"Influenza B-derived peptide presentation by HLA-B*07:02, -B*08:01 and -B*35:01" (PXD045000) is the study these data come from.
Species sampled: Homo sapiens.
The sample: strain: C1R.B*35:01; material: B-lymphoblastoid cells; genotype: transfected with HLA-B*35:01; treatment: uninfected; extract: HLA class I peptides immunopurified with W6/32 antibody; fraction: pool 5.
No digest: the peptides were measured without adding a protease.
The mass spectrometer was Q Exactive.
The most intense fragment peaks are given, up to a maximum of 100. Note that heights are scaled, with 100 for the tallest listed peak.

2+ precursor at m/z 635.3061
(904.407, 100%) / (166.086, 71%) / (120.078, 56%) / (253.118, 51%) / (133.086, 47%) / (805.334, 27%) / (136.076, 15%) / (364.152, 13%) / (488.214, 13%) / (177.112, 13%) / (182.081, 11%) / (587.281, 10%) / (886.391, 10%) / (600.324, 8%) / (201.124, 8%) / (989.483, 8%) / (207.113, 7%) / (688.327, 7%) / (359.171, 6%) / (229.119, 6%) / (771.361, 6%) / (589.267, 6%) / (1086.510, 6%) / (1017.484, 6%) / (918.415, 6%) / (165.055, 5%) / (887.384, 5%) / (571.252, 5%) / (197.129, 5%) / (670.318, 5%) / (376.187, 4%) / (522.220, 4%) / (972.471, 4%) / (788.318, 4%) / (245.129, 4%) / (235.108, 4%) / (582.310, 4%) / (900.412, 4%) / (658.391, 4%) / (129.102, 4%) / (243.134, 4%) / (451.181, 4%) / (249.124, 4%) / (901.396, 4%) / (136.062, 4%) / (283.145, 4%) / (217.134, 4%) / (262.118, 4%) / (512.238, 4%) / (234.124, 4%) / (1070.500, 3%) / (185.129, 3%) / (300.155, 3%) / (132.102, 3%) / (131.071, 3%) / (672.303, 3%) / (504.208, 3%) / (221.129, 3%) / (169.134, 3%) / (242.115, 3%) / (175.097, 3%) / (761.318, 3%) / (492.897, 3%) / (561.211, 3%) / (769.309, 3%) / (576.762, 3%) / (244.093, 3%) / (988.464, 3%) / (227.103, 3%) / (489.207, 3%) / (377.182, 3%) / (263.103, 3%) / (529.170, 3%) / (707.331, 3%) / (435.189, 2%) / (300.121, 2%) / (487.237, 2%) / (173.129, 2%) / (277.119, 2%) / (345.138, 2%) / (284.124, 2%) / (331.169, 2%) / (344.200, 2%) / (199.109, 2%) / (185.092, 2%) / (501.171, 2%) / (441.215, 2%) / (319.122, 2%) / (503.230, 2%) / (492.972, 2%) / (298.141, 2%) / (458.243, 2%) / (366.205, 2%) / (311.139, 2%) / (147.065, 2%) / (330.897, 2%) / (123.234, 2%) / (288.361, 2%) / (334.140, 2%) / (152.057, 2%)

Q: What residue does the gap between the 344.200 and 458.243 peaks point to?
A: With a residue mass of 114.043, asparagine (N) matches the gap of 114.043.

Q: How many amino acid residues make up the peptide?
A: The peptide has 11 residues.

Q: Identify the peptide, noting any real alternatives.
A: VPFNETTDLSF
Posterior probability: 0.99
Competing matches: -

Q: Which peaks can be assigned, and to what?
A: b_8 (904.407) | y_1 (166.086) | y_2 (253.118) | int(PFNE) (488.214) | b_5 (587.281) | b_8-H2O (886.391) | b_6 (688.327) | int(PFN) (359.171) | b_7-H2O (771.361) | b_10-H2O (1086.510) | b_9 (1017.484) | b_8-NH3 (887.384) | b_2 (197.129) | b_6-H2O (670.318) | y_2-H2O (235.108) | a_2 (169.134) | int(NET) (345.138) | b_3 (344.200) | b_4-NH3 (441.215) | b_4 (458.243) | y_3 (366.205)

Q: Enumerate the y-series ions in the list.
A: y1, y2 and y3.

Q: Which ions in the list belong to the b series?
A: b2, b3, b4, b5, b6, b8 and b9.

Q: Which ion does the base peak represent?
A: Assignment for m/z 904.407: b_8, i.e. the first 8 residues (VPFNETTD), charge 1+.

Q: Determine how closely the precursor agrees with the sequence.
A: The m/z should be 635.3035 in theory, so the error is +4.1 ppm.